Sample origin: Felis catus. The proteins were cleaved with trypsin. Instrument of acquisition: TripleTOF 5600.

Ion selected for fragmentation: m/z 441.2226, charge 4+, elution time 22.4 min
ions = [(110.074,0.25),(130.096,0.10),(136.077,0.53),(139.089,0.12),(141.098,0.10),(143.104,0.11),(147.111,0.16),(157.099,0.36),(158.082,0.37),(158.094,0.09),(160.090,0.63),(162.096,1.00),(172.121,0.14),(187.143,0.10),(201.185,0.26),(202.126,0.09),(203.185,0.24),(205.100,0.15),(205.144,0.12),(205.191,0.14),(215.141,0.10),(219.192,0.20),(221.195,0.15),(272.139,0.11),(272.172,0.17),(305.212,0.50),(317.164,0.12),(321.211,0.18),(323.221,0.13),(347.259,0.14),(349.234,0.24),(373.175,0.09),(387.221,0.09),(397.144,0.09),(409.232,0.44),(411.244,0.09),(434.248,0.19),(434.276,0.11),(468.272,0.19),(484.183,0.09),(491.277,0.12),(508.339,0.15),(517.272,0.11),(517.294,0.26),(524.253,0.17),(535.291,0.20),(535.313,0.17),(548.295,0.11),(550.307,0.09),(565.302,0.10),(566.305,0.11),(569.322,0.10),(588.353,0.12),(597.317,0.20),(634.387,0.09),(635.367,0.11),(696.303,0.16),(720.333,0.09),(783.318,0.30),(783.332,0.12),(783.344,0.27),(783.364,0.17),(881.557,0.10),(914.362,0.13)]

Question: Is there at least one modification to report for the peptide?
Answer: Yes, it is modified: an iTRAQ 8-plex tag on the N-terminus.

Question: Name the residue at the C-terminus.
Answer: Arginine, i.e. R.

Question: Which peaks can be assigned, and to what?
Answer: y2 = 272.172; y3 = 409.232; y4 = 524.253; y6 = 696.303; y7 = 783.332; y8 = 914.362; b1 = 434.248; b2 = 535.313; y1-NH3 = 158.094; b2-H2O = 517.294; immonium H = 110.074; intact tag = 305.212

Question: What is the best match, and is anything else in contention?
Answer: [+304.2054]-ETVITMSGDDHPR
Match probability: 0.99